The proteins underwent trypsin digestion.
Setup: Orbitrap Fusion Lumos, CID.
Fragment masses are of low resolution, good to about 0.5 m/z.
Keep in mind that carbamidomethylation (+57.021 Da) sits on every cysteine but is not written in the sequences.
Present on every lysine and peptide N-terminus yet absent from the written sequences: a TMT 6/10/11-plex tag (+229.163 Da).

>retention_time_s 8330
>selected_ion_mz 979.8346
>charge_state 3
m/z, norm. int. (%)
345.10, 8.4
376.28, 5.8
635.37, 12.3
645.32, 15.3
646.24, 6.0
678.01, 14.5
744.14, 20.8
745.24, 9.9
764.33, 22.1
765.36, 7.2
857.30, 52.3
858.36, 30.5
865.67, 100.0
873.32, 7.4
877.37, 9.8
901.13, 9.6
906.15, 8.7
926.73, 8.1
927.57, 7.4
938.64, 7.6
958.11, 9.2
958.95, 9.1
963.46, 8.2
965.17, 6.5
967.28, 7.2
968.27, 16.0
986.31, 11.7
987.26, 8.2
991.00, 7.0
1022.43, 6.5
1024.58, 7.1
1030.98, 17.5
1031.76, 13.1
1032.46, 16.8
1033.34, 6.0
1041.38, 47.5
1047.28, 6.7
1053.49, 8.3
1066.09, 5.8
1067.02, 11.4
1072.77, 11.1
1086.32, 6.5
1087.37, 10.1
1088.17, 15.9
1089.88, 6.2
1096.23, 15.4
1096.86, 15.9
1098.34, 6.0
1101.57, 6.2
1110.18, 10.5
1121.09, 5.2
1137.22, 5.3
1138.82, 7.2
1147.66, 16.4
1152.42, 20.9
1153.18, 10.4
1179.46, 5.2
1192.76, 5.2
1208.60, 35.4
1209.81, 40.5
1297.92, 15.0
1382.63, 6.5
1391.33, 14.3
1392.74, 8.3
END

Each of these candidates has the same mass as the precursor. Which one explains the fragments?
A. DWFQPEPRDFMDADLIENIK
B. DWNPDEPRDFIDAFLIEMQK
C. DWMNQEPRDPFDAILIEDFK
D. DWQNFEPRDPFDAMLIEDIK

Option B: DWNPDEPRDFIDAFLIEMQK. Counting the matched b and y ions gives 7 for A, 20 for B, 5 for C and 2 for D.

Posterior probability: 0.99
Fragment annotation: 345.10 = b1, 376.28 = y1, 635.37 = y3, 645.32 = b3, 646.24 = b3 isotope, 678.01 = b9^2+, 764.33 = y4, 765.36 = y4 isotope, 857.30 = b5, 858.36 = b5 isotope, 865.67 = b12^2+, 877.37 = y5, 901.13 = b13^2+, 986.31 = b6, 987.26 = b6 isotope, 1030.98 = b15^2+, 1032.46 = y15-NH3^2+ or y15-H2O^2+, 1041.38 = y15^2+, 1087.37 = b16^2+, 1098.34 = y16^2+, 1152.42 = b17^2+, 1208.60 = y8